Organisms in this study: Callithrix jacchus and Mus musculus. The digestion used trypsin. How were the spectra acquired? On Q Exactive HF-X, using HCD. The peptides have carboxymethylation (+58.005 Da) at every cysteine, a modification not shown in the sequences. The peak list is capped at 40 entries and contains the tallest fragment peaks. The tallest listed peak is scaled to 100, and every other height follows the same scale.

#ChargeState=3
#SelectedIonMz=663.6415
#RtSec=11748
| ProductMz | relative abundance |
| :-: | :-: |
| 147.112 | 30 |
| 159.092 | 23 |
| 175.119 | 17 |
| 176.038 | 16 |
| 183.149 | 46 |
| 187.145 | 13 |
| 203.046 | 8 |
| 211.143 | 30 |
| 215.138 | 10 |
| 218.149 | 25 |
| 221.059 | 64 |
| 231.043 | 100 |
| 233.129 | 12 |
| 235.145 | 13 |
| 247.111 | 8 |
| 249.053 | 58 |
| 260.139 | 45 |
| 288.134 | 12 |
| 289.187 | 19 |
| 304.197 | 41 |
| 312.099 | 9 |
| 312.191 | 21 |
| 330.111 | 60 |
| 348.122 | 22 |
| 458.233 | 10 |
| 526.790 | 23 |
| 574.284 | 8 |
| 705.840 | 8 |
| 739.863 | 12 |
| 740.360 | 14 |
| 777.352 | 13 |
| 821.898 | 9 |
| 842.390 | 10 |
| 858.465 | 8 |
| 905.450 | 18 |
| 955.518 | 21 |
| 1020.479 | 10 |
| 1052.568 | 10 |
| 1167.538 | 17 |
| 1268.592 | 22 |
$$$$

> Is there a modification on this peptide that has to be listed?
No, nothing to report.

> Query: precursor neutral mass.
A neutral mass of 1987.903 Da follows from (m/z − 1.00728) × 3.

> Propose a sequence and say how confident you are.
* CSVYPLTFDKNENMAAK (0.99)

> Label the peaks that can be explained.
147.112 y1, 183.149 int. PL-28, 187.145 int. LT-28, 211.143 int. PL, 215.138 int. LT, 218.149 y2, 221.059 a2, 231.043 b2-18, 249.053 b2, 289.187 y3, 312.191 int. PLT, 330.111 b3-18, 348.122 b3, 574.284 int. PLTFD, 739.863 y13(2+), 740.360 y13(2+) 13C, 777.352 y7, 905.450 y8, 1020.479 y9, 1167.538 y10, 1268.592 y11

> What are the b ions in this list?
b2 and b3.